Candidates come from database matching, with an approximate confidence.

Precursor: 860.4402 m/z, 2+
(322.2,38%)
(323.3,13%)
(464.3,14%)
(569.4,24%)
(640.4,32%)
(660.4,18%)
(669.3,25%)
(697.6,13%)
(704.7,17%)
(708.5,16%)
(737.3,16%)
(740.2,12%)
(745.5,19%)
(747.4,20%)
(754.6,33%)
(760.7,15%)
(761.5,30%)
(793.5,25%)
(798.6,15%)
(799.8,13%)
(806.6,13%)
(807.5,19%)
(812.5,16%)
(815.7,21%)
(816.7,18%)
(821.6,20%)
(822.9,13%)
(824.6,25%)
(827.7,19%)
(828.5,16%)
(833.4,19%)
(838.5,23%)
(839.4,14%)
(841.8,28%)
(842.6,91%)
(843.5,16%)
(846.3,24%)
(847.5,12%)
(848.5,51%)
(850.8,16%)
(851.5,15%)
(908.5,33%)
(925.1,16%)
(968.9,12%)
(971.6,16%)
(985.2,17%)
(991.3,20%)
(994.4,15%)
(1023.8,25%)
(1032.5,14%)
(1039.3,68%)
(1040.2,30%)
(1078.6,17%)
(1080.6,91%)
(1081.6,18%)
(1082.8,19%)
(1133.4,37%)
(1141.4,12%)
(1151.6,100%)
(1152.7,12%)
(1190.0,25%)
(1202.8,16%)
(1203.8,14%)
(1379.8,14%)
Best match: IVQDIAGDSIDEGFLK
Confidence: near certain
Could also be: nothing close
Calculated mass: 1718.8727 Da | Error: -4.0 ppm | Bond coverage: 8 of 15 | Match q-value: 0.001
Ion assignments: 464.3 [y4], 569.4 [b5], 640.4 [b6], 708.5 [y6], 754.6 [y14^2], 812.5 [b8], 821.6 [y7], 851.5 [precursor-H2O^2], 908.5 [y8], 1080.6 [y10], 1081.6 [y10 iso1], 1151.6 [y11], 1152.7 [y11 iso1], 1379.8 [y13]

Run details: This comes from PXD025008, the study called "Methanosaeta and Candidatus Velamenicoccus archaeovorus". Conditions of this sample: run type: fraction series; organism: Methanosaeta and Candidatus Velamenicoccus archaeovorus (enrichment culture); material: cells; medium: methanogenic medium with limonene as carbon source; fraction: gel slice 10. Digest: trypsin. Acquisition: CID on LTQ Orbitrap Velos. Expect fragment mass errors of up to 0.5 m/z.